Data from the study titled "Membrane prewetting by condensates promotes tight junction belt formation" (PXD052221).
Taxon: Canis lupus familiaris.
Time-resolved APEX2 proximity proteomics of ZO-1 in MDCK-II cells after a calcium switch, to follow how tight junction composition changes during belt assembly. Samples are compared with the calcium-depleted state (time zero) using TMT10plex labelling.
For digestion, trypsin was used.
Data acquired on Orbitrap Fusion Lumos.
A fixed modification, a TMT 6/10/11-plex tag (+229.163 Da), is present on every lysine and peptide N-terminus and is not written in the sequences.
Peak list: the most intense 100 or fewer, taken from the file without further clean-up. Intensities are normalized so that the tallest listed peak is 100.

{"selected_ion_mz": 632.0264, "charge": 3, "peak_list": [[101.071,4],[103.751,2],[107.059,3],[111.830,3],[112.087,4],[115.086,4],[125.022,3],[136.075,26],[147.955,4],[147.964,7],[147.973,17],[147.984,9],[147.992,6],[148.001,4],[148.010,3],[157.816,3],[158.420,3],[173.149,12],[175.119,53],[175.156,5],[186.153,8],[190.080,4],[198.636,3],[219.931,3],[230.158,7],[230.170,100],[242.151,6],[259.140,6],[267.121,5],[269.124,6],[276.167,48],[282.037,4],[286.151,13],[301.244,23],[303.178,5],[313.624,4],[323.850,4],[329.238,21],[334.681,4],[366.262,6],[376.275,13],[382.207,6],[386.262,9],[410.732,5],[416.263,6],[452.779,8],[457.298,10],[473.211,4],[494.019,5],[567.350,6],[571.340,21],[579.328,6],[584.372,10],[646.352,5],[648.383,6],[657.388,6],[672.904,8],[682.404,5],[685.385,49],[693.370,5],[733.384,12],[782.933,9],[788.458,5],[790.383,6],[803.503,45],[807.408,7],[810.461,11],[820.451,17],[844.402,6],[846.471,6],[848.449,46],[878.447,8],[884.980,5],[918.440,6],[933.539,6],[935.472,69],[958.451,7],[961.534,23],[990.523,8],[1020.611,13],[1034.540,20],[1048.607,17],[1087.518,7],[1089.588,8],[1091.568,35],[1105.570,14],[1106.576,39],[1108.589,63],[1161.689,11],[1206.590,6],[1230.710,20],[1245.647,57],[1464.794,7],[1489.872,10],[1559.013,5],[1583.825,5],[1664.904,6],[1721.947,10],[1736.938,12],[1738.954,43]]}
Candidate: TKDTGSISLQETR
Posterior probability: 0.99
Modifications: only the fixed ones | Monoisotopic mass: 1893.0573 Da | Share of listed intensity explained: 30% | Bonds covered: 9 of 12 | Organism: Canis lupus
Fragment ions: 101.07: imm Q | 112.09: imm R-NH3 | 175.12: y1+ | 230.17: cleaved tag | 259.14: y2-NH3+ | 276.17: y2+ | 452.78: b4++ | 646.35: y5+ | 733.38: y6+ | 803.50: b3+ | 846.47: y7+ | 990.52: y9+ | 1020.61: a6+ | 1048.61: b6+ | 1091.57: y10+ | 1161.69: b7+ | 1206.59: y11+ | 1230.71: b8-H2O+ | 1489.87: b10+